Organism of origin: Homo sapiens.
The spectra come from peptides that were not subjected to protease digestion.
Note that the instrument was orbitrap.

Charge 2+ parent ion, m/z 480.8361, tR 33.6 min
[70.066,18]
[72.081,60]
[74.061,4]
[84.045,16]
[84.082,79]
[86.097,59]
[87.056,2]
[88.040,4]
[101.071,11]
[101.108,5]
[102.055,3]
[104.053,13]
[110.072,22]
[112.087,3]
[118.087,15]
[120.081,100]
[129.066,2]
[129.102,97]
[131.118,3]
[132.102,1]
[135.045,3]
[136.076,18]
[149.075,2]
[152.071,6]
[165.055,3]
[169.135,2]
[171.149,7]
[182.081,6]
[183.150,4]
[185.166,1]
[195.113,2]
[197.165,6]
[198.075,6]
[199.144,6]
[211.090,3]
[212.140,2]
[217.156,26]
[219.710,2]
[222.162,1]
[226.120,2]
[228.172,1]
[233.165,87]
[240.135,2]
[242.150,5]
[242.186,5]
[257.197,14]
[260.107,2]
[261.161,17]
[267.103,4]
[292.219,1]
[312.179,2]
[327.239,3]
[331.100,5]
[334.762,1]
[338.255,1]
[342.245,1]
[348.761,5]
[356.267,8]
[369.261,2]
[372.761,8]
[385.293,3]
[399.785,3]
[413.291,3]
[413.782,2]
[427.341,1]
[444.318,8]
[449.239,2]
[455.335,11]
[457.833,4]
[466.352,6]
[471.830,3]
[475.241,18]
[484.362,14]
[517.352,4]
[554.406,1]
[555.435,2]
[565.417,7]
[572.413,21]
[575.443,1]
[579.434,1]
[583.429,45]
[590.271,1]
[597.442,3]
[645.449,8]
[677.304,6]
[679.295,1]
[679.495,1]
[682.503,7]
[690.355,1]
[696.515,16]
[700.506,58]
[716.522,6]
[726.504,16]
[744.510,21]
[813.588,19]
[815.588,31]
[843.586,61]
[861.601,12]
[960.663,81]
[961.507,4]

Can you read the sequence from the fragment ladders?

The uncharged mass of the precursor at m/z 480.8361 (2+) is 959.658 Da.

Reading the y ions from the C-terminus, with water plus a proton (19.018) as the start:
y1 118.087: +99.069 = V
y2 217.156: +99.069 = V
y4 444.318: +227.162 = possibly K + V (order not shown)
y5 572.413: +128.095 = K
y6 700.506: +128.093 = K
y7 813.588: +113.082 = L/I
Last y -> MH+ (whole peptide): 147.08 = F

b series from the N-terminal end, starting value H+ (1.007):
b2 261.161: +260.154 = possibly F + L/I (order not shown)
b4 517.352: +256.191 = a mass that would fit K + K
b5 645.449: +128.097 = K
b6 744.510: +99.061 = V
b7 843.586: +99.076 = V
The whole peptide (MH+ - H2O) lies 99.07 above the last b ion, matching V

Peptide matched to the spectrum: FLKKKVVV, computed mass 959.653 Da. The steps do not tell L from I, so the letters chosen there are not shown by the ladders.

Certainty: 0.99
Fragment ions: 72.081 (V immonium); 84.082 (K-NH3 immonium); 86.097 (L/I immonium); 101.108 (K immonium); 118.087 (y1); 120.081 (F immonium); 199.144 (y2-H2O); 217.156 (y2); 228.172 (KV internal); 233.165 (a2); 242.186 (LK internal); 257.197 (KK internal); 261.161 (b2); 327.239 (KVV internal); 342.245 (y6-NH3²⁺); 356.267 (KKV internal); 372.761 (b6²⁺); 385.293 (KKK internal); 413.291 (b7-H2O²⁺); 413.782 (b7-NH3²⁺); 444.318 (y4); 455.335 (KKVV internal); 471.830 (precursor-H2O²⁺); 484.362 (KKKV internal); 517.352 (b4); 572.413 (y5); 645.449 (b5); 700.506 (y6); 716.522 (a6); 726.504 (b6-H2O); 744.510 (b6); 813.588 (y7); 815.588 (a7); 843.586 (b7); 960.663 (precursor)